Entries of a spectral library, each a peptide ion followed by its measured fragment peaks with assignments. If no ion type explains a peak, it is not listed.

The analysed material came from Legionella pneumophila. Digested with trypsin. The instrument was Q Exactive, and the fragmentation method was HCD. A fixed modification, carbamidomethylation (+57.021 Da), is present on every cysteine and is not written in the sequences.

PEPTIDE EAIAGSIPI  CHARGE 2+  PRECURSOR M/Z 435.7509
(642.345,3) "b7+"
(624.334,2) "b7-H2O+"
(614.350,2) "a7+"
(529.262,4) "b6+"
(511.251,6) "b6-H2O+"
(501.267,1) "a6+"
(442.229,3) "b5+"
(355.197,2) "internal GSIP"
(242.150,11) "internal IAG"
(229.155,100) "y2+"
(201.123,2) "internal SI"
(132.102,1) "y1+"
Probability correct: 95%

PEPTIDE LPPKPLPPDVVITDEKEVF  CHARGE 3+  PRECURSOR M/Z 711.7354
(1153.700,18) "b11+"
(1054.631,35) "b10+"
(980.494,22) "y8+"
(955.562,22) "b9+"
(935.023,12) "b17++"
(867.410,35) "y7+"
(766.362,14) "y6+"
(651.336,13) "y5+"
(646.429,13) "b6+"
(577.353,25) "b11++"
(533.344,20) "b5+"
(527.819,54) "b10++"
(522.292,12) "y4+"
(478.284,15) "b9++"
(323.208,15) "internal PPK"
(265.155,34) "y2+"
(247.144,51) "y2-H2O+"
(211.144,49) "b2+"
(183.149,52) "a2+"
(166.086,96) "y1+"
(120.081,100) "imm F"
Probability correct: 99%

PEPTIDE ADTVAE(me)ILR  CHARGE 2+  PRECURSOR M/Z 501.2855
(930.525,2) "y8+"
(815.499,16) "y7+"
(714.451,23) "y6+"
(615.383,100) "y5+"
(544.345,23) "y4+"
(401.287,8) "y3+"
(387.187,2) "b4+"
(384.260,2) "y3-NH3+"
(369.177,6) "b4-H2O+"
(328.187,3) "internal AE(me)I"
(288.203,6) "y2+"
(288.119,18) "b3+"
(271.176,4) "y2-NH3+"
(270.108,19) "b3-H2O+"
(227.175,2) "internal IL"
(217.082,3) "internal DT"
(215.103,4) "internal AE(me)"
(201.123,17) "internal TV"
(199.180,2) "internal IL-CO"
(199.071,2) "internal DT-H2O"
(187.071,15) "b2+"
(183.113,7) "internal TV-H2O"
(175.119,12) "y1+"
(173.129,28) "internal TV-CO"
(171.113,2) "internal VA"
(159.076,9) "a2+"
Probability correct: 90%

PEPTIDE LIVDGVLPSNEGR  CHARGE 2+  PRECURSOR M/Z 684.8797
(1142.581,40) "y11+"
(1043.513,40) "y10+"
(928.485,36) "y9+"
(772.396,56) "y7+"
(659.312,100) "y6+"
(597.361,10) "b6+"
(569.366,9) "a6+"
(498.292,18) "b5+"
(385.208,17) "internal IVDG"
(272.124,15) "internal VDG"
(227.176,58) "b2+"
(199.181,71) "a2+"
(175.119,11) "y1+"
(102.055,10) "imm E"
Probability correct: 99%